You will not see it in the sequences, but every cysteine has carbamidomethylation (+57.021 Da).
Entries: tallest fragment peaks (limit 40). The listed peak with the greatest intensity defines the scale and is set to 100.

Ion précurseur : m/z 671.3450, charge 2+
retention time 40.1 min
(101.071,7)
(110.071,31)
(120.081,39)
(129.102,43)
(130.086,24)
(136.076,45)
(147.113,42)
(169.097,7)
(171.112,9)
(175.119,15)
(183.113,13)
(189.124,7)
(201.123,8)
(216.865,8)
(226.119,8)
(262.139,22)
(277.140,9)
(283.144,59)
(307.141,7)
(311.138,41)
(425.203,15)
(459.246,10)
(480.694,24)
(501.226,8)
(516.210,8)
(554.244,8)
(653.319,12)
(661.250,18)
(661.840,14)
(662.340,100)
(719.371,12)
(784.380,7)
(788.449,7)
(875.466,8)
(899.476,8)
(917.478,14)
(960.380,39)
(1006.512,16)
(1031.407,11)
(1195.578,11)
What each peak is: {"147.113": "y1", "262.139": "y2", "425.203": "y3", "554.244": "y4", "1006.512": "y8", "788.449": "b6", "917.478": "b7", "459.246": "b7++", "1195.578": "b9", "129.102": "y1-H2O", "130.086": "y1-NH3", "899.476": "b7-H2O", "662.340": "p-H2O++", "110.071": "imm(H)", "136.076": "imm(Y)"}
Possible identities:
- [Acetyl]-HRPELIEYDK | 0.65
- another sequence or form | 0.35
Precursor neutral mass: 1340.675 Da

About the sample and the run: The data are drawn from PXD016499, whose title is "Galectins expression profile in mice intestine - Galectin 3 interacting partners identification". Source organism: Mus musculus. Experimental condition: strain: C57BL/6; material: jejunum enterocytes. The proteins were cleaved with trypsin. These are HCD spectra.